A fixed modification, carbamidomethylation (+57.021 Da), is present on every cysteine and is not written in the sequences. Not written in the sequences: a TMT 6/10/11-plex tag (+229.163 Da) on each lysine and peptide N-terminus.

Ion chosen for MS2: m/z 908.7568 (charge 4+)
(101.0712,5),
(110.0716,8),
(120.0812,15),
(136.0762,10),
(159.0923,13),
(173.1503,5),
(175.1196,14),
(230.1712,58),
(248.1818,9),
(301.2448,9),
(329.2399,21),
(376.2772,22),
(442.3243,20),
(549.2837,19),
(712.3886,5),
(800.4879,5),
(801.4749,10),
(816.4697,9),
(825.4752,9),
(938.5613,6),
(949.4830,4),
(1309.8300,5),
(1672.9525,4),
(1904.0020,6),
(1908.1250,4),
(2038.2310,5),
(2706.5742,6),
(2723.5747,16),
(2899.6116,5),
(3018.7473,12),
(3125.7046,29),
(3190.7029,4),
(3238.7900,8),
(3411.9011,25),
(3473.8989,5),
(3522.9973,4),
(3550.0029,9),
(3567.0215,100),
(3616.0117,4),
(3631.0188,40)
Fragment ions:
y1: 175.12
y4: 549.28
y8: 949.48
y27: 3190.70
b1: 329.24
b2: 442.32
b8: 1309.83
b15-CH4SO: 2038.23
b22-CH4SO: 2706.57
a1: 301.24
imm. F: 120.08
whole tag: 230.17
Rank 1: VIPELNGKLTGM(ox)AFRVPTANVSVVDLTCR
Confidence in the match: 0.90
Modified residues: oxidation on M12; Molecular formula: C154[13C]8H273N41[15N]2O46S2; Calculated mass: 3630.9995 Da; Error: -0.4 ppm; Share of listed intensity explained: 32%; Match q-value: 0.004; Taxon: Homo sapiens; Stretches of unproven order: P3-K8, L9-V21, S22-D25, L26-C28

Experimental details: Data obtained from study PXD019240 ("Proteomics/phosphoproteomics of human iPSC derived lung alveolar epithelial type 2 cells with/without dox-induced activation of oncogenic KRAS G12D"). Sample: Homo sapiens. The sample: strain: iPSC line with NKX2-1 GFP and SFTPC tdTomato reporters; material: iPSC-derived alveolar epithelial type 2 cells; genotype: doxycycline-inducible KRAS G12D in AAVS1; extract: whole proteome; tmt mix: doxycycline vs vehicle. Digestion of the proteins employed trypsin. The instrument in this experiment was Q Exactive HF-X. Processing: isotope clusters collapsed and converted to charge 1; other peaks left as measured.